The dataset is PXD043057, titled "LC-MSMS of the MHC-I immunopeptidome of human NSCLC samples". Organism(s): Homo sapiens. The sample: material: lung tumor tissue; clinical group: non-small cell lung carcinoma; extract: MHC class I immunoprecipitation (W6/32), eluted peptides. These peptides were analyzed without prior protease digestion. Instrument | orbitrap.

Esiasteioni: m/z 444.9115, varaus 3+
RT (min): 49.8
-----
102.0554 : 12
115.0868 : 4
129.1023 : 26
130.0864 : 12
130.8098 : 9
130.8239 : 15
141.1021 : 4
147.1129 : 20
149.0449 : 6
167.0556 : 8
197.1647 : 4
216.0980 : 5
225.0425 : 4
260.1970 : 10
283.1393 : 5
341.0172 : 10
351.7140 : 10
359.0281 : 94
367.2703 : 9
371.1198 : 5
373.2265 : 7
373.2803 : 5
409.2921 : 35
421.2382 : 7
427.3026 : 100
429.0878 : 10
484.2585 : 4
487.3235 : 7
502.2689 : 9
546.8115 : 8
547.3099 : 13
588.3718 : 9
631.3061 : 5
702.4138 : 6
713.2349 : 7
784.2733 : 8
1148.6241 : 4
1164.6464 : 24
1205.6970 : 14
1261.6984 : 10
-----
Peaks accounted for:
  129.1023 y1-H2O
  147.1129 y1
  102.0554 immonium E
  130.0864 y1-NH3
  351.7140 y6++
  260.1970 y2
  502.2689 b4
  588.3718 y5
  487.3235 y4
  373.2265 b3
  702.4138 y6
  631.3061 b5
  373.2803 y3
  484.2585 b4-H2O
First choice: KMLEENTNILK
Assignment confidence: almost certain, 99%
Alternatives: -
Calculated monoisotopic mass: 1331.7119 Da
Share of listed intensity explained: 25%
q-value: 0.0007
From protein: Tropomodulin-3 (TMOD3, Q9NYL9)
Position in protein: 307-317
Measured neutral mass: 1331.713 Da